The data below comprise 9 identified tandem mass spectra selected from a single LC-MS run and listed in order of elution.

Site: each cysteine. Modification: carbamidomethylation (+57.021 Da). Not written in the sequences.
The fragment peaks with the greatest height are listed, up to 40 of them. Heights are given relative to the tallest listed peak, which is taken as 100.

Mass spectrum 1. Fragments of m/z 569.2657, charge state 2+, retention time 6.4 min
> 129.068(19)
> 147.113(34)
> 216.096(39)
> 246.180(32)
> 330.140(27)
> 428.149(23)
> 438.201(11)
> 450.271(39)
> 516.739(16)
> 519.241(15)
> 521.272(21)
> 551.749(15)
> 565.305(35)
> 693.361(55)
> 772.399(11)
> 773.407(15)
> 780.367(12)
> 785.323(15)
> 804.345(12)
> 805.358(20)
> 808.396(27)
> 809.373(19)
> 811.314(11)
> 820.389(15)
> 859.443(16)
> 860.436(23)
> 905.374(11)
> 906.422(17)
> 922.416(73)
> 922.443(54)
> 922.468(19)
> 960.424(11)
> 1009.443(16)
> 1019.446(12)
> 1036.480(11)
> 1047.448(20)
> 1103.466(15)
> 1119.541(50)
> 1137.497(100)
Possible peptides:
* TNNDQDGFVK, 99%
Explained intensity: 41%
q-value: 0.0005
Protein match: Dihydrolipoyl dehydrogenase (A0A0K0E091)
Fragment ions: 147.113 [y1+] | 216.096 [b2+] | 246.180 [y2+] | 330.140 [b3+] | 428.149 [b4-NH3+] | 450.271 [y4+] | 565.305 [y5+] | 693.361 [y6+] | 808.396 [y7+] | 922.416 [y8+] | 1019.446 [y9-NH3+] | 1036.480 [y9+]

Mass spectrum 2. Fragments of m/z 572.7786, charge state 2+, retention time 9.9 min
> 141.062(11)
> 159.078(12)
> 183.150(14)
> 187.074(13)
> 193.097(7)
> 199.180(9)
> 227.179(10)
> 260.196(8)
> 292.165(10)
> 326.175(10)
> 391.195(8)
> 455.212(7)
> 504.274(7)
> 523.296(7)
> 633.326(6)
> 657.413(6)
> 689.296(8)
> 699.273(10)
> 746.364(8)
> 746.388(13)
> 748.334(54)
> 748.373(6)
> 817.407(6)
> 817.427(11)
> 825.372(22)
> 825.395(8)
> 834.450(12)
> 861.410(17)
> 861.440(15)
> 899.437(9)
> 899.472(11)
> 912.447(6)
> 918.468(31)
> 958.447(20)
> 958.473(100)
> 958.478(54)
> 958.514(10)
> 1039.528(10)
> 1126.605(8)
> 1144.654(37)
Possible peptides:
* GEPLDEDEIK, 99%
Explained intensity: 34%
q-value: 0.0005
Fragment ions: 159.078 [a2+] | 187.074 [b2+] | 260.196 [y2+] | 455.212 [internal EPLD] | 504.274 [y4+] | 748.334 [y6+] | 861.410 [y7+] | 958.473 [y8+]

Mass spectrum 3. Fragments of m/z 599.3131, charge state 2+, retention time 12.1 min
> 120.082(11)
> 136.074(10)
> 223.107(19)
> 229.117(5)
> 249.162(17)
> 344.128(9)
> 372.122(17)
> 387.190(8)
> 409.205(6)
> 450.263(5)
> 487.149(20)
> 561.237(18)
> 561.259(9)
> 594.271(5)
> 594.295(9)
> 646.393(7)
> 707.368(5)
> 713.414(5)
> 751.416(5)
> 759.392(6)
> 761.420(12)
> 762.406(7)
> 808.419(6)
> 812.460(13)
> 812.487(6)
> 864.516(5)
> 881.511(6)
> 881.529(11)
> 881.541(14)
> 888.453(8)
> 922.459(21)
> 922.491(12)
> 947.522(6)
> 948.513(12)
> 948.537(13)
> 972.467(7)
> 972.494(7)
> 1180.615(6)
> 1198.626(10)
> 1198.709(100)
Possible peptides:
* SYSVDSLGITR, 90%
Explained intensity: 16%
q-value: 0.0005
Protein match: Myofilin (A0A0K0DXJ5)
Fragment ions: 136.074 [Y immonium] | 223.107 [a2+] | 646.393 [y6+] | 761.420 [y7+] | 922.459 [b9+] | 947.522 [y9+]

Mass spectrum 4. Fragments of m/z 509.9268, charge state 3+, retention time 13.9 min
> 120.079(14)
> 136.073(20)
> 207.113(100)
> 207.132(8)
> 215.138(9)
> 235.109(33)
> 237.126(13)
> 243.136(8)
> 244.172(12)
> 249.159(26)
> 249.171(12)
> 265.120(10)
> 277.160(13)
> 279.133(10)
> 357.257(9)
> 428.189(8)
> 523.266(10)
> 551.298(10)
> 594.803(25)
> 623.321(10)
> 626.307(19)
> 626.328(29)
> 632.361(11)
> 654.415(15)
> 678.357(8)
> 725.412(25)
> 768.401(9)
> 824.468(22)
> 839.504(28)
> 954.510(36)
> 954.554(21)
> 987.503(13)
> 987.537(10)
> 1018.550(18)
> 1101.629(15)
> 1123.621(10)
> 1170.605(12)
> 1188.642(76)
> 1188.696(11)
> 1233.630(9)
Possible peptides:
* YLYTYVVNDLHK, 90%
Explained intensity: 17%
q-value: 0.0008
Protein match: Large ribosomal subunit protein eL38 (A0A0K0ET79)
Fragment ions: 136.073 [Y immonium] | 249.159 [a2+] | 277.160 [b2+] | 626.328 [y5+] | 824.468 [y7+] | 987.537 [y8+] | 1233.630 [y10-H2O+]

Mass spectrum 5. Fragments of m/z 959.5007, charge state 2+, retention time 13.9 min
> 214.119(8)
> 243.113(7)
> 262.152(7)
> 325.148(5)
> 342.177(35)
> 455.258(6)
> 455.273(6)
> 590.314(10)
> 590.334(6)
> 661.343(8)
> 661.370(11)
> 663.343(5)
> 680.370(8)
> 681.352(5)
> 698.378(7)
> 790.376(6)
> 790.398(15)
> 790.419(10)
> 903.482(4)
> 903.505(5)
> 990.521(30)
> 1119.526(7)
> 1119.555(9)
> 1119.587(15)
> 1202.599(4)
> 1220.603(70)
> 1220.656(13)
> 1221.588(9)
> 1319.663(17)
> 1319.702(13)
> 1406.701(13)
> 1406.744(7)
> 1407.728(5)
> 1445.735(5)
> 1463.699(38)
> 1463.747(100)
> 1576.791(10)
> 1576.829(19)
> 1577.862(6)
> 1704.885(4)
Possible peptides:
* VNQIGSVTESIEASQLSR, 99%
Explained intensity: 68%
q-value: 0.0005
Protein match: Enolase (A0A0K0EI07)
Fragment ions: 214.119 [b2+] | 262.152 [y2+] | 325.148 [b3-NH3+] | 342.177 [b3+] | 455.258 [b4+] | 590.334 [y5+] | 661.370 [y6+] | 680.370 [b7-H2O+] | 681.352 [b7-NH3+] | 698.378 [b7+] | 790.398 [y7+] | 903.482 [y8+] | 990.521 [y9+] | 1119.555 [y10+] | 1202.599 [y11-H2O+] | 1220.603 [y11+] | 1319.663 [y12+] | 1406.701 [y13+] | 1445.735 [y14-H2O+] | 1463.747 [y14+] | 1576.829 [y15+] | 1704.885 [y16+]

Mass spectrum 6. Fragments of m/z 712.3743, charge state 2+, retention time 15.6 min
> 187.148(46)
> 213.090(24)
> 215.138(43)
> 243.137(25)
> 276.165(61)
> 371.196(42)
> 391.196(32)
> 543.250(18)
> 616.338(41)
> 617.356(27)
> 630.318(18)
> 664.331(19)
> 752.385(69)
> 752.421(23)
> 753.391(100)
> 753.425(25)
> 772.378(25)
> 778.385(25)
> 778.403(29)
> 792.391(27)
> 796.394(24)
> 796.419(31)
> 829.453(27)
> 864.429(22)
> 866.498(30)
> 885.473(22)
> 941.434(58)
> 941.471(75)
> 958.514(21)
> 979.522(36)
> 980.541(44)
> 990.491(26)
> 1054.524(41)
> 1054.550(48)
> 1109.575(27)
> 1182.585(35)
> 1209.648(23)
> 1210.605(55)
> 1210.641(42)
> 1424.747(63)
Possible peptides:
* TLTENIFTIDTR, 90%
Explained intensity: 20%
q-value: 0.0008
Fragment ions: 187.148 [a2+] | 215.138 [b2+] | 276.165 [y2+] | 391.196 [y3+] | 752.385 [y6+] | 979.522 [y8+]

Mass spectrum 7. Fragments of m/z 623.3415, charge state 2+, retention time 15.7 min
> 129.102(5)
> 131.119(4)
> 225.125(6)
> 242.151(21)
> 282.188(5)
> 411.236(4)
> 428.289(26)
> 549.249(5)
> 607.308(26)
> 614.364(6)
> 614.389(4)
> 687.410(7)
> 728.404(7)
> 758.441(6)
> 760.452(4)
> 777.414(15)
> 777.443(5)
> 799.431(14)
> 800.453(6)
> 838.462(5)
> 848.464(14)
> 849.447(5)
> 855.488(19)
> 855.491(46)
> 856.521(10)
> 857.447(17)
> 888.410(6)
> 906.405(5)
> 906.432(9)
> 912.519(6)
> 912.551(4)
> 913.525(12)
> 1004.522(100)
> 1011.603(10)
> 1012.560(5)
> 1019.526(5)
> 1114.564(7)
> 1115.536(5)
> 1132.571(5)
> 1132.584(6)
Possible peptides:
* IQFENWPALK, 99%
Explained intensity: 43%
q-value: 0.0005
Protein match: Glutathione transferase (A0A0K0DY27)
Fragment ions: 129.102 [y1-H2O+] | 225.125 [b2-NH3+] | 242.151 [b2+] | 428.289 [y4+] | 614.364 [y5+] | 728.404 [y6+] | 857.447 [y7+] | 1004.522 [y8+] | 1114.564 [y9-H2O+] | 1115.536 [y9-NH3+] | 1132.584 [y9+]

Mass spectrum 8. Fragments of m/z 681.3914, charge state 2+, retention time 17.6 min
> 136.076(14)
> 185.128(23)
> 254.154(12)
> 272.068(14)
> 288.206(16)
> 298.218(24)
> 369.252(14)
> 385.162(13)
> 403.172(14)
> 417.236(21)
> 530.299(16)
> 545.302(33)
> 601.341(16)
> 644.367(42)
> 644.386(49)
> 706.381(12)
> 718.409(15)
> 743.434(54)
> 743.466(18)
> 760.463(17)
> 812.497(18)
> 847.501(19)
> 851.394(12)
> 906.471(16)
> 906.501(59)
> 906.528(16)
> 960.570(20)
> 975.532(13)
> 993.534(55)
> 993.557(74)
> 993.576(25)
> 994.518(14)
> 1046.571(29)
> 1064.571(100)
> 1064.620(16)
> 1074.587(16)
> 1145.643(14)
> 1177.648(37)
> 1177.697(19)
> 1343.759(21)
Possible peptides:
* ALLASYVVQELR, 99%
Explained intensity: 54%
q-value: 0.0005
Fragment ions: 136.076 [Y immonium] | 185.128 [b2+] | 288.206 [y2+] | 298.218 [b3+] | 369.252 [b4+] | 545.302 [y4+] | 601.341 [b6-H2O+] | 644.367 [y5+] | 718.409 [b7+] | 743.434 [y6+] | 906.501 [y7+] | 975.532 [y8-H2O+] | 993.534 [y8+] | 1046.571 [y9-H2O+] | 1064.571 [y9+] | 1074.587 [b10+] | 1177.648 [y10+]

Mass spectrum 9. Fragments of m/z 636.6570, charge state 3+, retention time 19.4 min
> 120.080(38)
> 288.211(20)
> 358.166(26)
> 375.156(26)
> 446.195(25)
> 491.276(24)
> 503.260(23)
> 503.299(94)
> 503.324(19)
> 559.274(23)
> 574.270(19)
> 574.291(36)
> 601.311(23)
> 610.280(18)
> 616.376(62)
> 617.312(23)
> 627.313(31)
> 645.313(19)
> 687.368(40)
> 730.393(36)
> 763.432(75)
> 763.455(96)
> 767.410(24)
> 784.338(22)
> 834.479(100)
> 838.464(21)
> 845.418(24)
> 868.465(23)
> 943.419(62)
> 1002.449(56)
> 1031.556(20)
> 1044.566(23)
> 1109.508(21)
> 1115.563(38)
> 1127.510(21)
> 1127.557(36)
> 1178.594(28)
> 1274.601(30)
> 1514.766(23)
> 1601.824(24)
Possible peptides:
* HGLPDPIFYTYLLACK, 90%
Explained intensity: 14%
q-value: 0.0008
Protein match: NADH dehydrogenase [ubiquinone] 1 alpha subcomplex subunit 9, mitochondrial (A0A0K0ENL1)
Fragment ions: 120.080 [F immonium] | 617.312 [b6+] | 730.393 [b7+] | 767.410 [y6+] | 868.465 [y7+] | 1178.594 [y9+] | 1601.824 [b14+]

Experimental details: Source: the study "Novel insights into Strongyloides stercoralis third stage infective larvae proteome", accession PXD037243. The analysed material came from Strongyloides stercoralis. The study characterises the proteome of Strongyloides stercoralis infective third-stage larvae (iL3) cultured from the stool of an infected person. Identified proteins were annotated by GO and InterPro terms and screened for low homology and predicted B-cell epitopes to propose serodiagnostic candidates. There is no comparison between conditions. Sample conditions: material: infective third-stage larvae (iL3); time: 3 days agar plate culture; extract: RapiGest SF in TEAB lysate, tryptic digest. Proteolytic enzyme: trypsin. Analysis was carried out on TripleTOF 5600.